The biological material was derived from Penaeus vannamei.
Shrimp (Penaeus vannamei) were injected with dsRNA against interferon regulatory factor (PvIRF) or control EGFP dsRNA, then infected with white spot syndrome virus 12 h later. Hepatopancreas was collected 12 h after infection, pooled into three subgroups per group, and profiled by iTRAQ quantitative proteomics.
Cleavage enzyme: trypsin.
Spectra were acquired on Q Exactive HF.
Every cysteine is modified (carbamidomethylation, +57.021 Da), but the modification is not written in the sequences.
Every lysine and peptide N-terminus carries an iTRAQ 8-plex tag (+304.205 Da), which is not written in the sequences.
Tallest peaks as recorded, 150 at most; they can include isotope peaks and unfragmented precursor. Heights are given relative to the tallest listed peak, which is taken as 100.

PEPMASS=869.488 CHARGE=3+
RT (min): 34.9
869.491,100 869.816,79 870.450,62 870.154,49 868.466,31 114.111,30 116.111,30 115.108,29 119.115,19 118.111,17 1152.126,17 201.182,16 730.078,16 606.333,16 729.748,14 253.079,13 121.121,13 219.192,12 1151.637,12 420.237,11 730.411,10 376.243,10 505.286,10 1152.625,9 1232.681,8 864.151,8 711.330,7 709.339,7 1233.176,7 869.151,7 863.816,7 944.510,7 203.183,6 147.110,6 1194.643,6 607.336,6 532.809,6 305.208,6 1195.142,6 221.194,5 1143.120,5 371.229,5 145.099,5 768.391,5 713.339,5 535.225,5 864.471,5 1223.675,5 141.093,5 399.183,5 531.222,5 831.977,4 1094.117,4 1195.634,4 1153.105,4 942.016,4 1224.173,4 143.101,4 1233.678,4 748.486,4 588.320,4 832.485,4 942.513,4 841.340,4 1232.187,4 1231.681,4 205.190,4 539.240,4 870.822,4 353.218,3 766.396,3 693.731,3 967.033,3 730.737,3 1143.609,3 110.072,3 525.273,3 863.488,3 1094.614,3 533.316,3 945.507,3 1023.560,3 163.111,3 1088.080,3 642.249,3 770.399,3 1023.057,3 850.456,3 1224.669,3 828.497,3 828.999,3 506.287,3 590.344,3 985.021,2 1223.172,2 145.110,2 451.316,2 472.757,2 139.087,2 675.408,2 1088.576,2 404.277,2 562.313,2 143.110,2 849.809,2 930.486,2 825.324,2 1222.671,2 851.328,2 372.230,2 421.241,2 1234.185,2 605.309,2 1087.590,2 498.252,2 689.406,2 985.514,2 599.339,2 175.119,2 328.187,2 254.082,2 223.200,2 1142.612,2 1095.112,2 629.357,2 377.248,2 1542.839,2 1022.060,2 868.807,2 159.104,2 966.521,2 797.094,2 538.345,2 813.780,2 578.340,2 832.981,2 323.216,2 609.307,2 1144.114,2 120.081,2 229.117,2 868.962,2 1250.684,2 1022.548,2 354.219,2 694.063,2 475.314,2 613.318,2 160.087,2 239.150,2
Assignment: DVRPGDIVTVGECRPLSK (0.99)
Modifications: only the fixed ones
Molecular formula: C98[13C]14H192N32[15N]2O34S
Calculated mass: 2605.4471 Da
Share of listed intensity explained: 37%
Protein: Small ribosomal subunit protein uS17 (C7M84_009445, A0A423T6V0)
Neutral mass: 2605.442 Da
Stretches of unproven order: V2-R3, P4-D6, I7-T9, G11-E12, C13-R14, P15-L16
Fragment matches: [(114.111, "tag reporter"), (115.108, "tag reporter"), (116.111, "tag reporter"), (118.111, "tag reporter"), (119.115, "tag reporter"), (121.121, "tag reporter"), (420.237, "b1"), (421.241, "b1 M+1"), (451.316, "y1"), (472.757, "b6++"), (532.809, "y6++"), (538.345, "y2"), (588.320, "y7-H2O++"), (629.357, "b9++"), (675.408, "b3"), (729.748, "y17+++"), (730.078, "y17+++ M+1"), (730.411, "y17+++ M+2"), (748.486, "y4"), (831.977, "y12++"), (832.485, "y12++ M+1"), (832.981, "y12++ M+2"), (863.488, "prec-H2O+++"), (863.816, "prec-NH3+++"), (864.151, "prec-NH3+++ M+1"), (869.491, "prec+++"), (944.510, "b6"), (945.507, "b6 M+1"), (966.521, "y15++"), (1094.117, "y17++"), (1094.614, "y17++ M+1"), (1095.112, "y17++ M+2"), (1232.681, "y8-H2O"), (1233.678, "y8-H2O M+1"), (1250.684, "y8"), (1542.839, "b12")]